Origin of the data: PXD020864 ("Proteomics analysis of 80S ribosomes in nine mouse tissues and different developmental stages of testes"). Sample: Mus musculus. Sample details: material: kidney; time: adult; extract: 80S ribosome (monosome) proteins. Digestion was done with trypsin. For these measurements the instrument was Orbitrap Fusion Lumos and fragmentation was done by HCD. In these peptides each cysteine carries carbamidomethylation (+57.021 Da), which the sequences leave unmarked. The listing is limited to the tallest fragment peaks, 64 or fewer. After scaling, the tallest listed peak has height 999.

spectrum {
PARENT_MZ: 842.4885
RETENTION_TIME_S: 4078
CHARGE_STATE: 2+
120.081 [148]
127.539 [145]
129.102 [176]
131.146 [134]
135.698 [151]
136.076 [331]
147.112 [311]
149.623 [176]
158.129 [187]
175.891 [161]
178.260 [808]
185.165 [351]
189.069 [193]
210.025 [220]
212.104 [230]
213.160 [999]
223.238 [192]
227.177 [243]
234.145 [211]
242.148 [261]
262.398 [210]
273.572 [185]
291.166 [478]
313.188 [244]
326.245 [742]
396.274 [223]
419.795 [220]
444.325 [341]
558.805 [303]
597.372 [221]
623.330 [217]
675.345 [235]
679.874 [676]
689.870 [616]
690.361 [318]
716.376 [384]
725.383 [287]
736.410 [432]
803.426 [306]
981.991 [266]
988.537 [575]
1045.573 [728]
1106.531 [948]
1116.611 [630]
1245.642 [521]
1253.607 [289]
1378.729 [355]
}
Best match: VLLLEAGPKDLLMGSK, confident, 99%
Elemental formula: C76H134N18O22S
Calculated monoisotopic mass: 1682.9641 Da
Error: -1.0 ppm
Matched intensity: 47%
Cleavages seen: 9 of 15
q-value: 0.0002
Taxon: Mus musculus
Measured neutral mass: 1682.962 Da
Order not fixed by the main ion series: V1-L2, P8-M13
Peaks accounted for: y1 147.112, y2 234.145, y3 291.166, y9 988.537, y10 1045.573, y11 1116.611, y11^2 558.805, y12 1245.642, y12^2 623.330, y13^2 679.874, y14^2 736.410, b2 213.160, b3 326.245, y1-18 129.102, a2 185.165, int MG 189.069, int LL 227.177